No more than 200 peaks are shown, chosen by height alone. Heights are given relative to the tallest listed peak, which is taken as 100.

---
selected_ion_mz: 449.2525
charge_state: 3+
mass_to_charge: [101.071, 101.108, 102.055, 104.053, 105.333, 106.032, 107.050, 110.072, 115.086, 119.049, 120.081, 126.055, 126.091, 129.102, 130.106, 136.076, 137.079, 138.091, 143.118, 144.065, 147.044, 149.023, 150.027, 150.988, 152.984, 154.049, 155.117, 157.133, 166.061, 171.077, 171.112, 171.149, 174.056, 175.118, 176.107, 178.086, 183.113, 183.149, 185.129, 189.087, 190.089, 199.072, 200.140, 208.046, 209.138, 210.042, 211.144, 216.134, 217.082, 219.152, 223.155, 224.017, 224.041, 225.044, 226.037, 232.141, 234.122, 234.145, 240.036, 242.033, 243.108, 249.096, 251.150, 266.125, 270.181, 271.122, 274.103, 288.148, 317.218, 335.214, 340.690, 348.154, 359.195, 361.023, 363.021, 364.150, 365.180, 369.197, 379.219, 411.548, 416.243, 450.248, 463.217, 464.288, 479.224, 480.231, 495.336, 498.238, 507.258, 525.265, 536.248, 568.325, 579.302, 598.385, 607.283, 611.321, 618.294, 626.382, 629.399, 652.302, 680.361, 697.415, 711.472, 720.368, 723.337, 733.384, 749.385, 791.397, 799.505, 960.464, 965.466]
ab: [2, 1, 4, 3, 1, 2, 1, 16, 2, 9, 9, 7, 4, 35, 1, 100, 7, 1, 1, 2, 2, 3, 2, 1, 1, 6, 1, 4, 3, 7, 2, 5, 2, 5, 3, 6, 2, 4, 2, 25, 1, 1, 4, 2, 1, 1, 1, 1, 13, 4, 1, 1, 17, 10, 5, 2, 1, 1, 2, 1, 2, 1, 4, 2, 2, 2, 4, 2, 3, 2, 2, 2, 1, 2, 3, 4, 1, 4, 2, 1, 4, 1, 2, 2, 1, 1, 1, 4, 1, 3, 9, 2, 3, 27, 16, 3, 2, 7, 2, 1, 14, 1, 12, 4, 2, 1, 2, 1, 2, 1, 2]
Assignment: MRKPIIAGNW(diox)K (0.40)
Neutral mass: 1344.736 Da
Interpreted peaks: y1-18 at 129.102; a5 at 598.385; y5 at 607.283; y4 at 536.248; b5 at 626.382; y6 at 720.368; b3 at 416.243; imm. M at 104.053; b2 at 288.148; y2-17 at 348.154; b2-17 at 271.122; y2 at 365.180; y1-18 M+1 at 130.106; imm. K at 101.108; y3 at 479.224

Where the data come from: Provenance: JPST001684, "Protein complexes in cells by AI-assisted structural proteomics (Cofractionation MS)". The sample comes from Bacillus subtilis subsp. subtilis str. 168. Sample details: strain: 168. Protease: trypsin. Tandem mass spectra were obtained on Q Exactive.